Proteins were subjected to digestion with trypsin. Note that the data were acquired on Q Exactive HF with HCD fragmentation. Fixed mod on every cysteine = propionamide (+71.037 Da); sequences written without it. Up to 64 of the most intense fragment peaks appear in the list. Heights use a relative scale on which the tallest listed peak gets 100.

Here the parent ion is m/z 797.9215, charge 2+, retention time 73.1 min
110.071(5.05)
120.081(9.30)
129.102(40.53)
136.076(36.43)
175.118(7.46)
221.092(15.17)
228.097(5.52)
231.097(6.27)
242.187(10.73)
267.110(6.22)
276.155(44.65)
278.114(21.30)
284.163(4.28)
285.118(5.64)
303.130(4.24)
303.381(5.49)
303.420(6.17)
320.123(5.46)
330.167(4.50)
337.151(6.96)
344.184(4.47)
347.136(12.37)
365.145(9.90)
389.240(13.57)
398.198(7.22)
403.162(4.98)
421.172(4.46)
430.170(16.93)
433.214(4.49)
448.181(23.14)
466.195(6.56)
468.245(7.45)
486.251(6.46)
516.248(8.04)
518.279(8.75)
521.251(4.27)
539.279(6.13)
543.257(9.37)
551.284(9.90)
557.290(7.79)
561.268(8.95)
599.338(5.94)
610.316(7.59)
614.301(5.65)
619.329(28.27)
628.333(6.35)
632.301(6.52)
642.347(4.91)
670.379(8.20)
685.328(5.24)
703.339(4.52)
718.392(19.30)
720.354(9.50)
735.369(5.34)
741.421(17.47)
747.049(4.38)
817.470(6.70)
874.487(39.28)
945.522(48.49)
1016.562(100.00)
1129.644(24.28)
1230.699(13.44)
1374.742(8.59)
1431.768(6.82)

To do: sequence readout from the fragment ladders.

A precursor at m/z 797.9215 with charge 2+ means a neutral mass of 1593.828 Da.

y series, reading in from the C-terminus, initial value water plus a proton (19.018):
y2 276.155: +257.137 = a gap consistent with E + K, or R + T
y3 389.240: +113.085 = L/I
y4 518.279: +129.039 = E
y5 619.329: +101.050 = T
y6 718.392: +99.063 = V
y7 817.470: +99.078 = V
y8 874.487: +57.017 = G
y9 945.522: +71.035 = A
y10 1016.562: +71.040 = A
y11 1129.644: +113.082 = L/I
y12 1230.699: +101.055 = T
y14 1374.742: +144.043 = a gap consistent with G + S
y15 1431.768: +57.026 = G
MH+ exceeds the last y ion by 163.07, corresponding to Y

Starting from a proton (1.007), the b series reads from the N-terminus:
b2 221.092: +220.085 = a gap consistent with G + Y
b3 278.114: +57.022 = G
b4 365.145: +87.031 = S
b5 466.195: +101.050 = T

From these steps alone: YGGSTLAAGVVTEL[257.137]. Read L as L or I.

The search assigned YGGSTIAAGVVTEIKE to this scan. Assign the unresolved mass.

257.137 = KE (calculated 257.138)
Peptide mass: 1593.825 Da (calculated).

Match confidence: 0.99
Peaks accounted for: y2 (276.16), y3 (389.24), y4 (518.28), y5 (619.33), y6 (718.39), y7 (817.47), y8 (874.49), y9 (945.52), y10 (1016.56), y11 (1129.64), y12 (1230.70), y14 (1374.74), y15 (1431.77), b2 (221.09), b3 (278.11), b4 (365.15), b5 (466.20), b4-H2O (347.14), b5-H2O (448.18), b6-H2O (561.27), b7-H2O (632.30), b8-H2O (703.34), a4 (337.15), internal TE (231.10), internal IK (242.19), internal GGST (303.13), internal VTE (330.17), internal TEI (344.18), imm. Y (136.08)